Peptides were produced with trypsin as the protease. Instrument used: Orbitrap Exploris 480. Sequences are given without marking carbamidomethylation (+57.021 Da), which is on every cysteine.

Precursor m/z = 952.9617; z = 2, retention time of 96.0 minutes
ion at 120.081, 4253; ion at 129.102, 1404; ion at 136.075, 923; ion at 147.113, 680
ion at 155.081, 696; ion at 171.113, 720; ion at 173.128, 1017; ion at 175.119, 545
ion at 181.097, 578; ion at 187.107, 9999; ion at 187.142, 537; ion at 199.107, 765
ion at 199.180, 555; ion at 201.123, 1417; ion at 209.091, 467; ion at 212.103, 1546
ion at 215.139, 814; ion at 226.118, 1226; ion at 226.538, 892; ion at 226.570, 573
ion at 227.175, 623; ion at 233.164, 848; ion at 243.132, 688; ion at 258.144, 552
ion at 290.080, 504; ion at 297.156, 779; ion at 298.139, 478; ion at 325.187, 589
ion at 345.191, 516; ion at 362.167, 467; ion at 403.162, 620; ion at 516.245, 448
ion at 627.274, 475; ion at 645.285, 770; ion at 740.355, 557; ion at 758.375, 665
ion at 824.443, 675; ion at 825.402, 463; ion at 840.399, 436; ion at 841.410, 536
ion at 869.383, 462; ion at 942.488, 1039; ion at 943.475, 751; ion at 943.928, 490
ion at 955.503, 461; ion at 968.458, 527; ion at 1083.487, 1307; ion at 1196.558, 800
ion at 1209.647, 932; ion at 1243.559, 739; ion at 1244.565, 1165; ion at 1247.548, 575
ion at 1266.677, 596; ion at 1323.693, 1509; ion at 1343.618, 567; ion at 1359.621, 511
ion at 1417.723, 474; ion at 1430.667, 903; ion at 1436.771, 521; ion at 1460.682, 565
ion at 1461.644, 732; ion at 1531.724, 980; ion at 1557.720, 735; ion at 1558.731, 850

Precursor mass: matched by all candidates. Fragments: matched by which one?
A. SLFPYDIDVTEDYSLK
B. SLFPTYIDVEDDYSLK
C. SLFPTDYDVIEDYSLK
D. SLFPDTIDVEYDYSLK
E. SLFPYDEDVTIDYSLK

B fits best. Per candidate, the matched b and y ions number 4 for A, 10 for B, 5 for C, 4 for D and 4 for E.

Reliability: firm
Peak assignments:
120.081	immonium F
129.102	y1-H2O
136.075	immonium Y
147.113	y1
173.128	a2
201.123	b2
740.355	y6
869.383	y7
968.458	y8
1083.487	y9
1196.558	y10
1359.621	y11
1460.682	y12
1557.720	y13
1558.731	y13 13C